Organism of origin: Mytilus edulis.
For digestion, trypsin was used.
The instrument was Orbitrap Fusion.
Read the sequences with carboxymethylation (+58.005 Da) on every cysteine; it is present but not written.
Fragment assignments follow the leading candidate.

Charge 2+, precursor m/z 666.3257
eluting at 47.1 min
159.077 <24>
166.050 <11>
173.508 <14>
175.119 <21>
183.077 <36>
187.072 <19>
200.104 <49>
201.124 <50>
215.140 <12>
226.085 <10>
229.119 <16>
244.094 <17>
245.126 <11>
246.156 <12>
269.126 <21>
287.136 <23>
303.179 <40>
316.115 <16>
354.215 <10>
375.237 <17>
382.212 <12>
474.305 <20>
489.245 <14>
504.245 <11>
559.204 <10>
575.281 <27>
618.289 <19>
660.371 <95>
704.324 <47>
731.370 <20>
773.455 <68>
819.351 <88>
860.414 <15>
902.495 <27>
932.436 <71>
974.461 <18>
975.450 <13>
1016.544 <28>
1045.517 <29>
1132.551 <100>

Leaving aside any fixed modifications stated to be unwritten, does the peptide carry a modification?
Yes (deamidation on N1).

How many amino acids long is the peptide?
Residues: 12.

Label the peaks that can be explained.
175.119 -> y1 +R, 375.237 -> y3 +TV, 474.305 -> y4 +V, 660.371 -> y6 +GE, 773.455 -> y7 +L, 902.495 -> y8 +E, 1016.544 -> y9 +N, 187.072 -> b2 +N(deam)A, 316.115 -> b3 +E, 559.204 -> b5 +NE, 159.077 -> a2

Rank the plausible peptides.
N(deam)AENELGEVTVR 0.98

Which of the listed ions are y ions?
y1, y3, y4, y6, y7, y8 and y9.